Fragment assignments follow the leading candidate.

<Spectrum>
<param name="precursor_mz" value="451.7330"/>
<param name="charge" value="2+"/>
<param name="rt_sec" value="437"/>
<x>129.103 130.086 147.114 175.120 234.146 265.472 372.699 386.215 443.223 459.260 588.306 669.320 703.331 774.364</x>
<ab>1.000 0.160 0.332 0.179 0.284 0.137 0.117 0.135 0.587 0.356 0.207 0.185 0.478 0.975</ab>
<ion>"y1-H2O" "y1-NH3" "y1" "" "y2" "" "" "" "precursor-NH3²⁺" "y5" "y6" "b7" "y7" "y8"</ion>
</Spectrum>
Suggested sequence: KADEGPASK (99%)
Mods: none; Molecular formula: C37H63N11O15; Calculated mass: 901.4505 Da; Matched intensity: 89%; Backbone bonds with an ion: 6 of 8; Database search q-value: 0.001; Measured neutral mass: 901.451 Da; Specificity: one end was not made by the enzyme

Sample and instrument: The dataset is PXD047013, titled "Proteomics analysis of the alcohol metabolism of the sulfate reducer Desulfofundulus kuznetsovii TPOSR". The origin of the sample is Desulfofundulus sp. TPOSR. Sample details: strain: TPOSR (DSM 110707); genome: GCF_011393055.1; material: cells; treatment: lactate (20 mM) as electron donor; time: mid-exponential phase. Protease used: trypsin. Acquisition details: instrument Orbitrap Exploris 480, fragmentation HCD.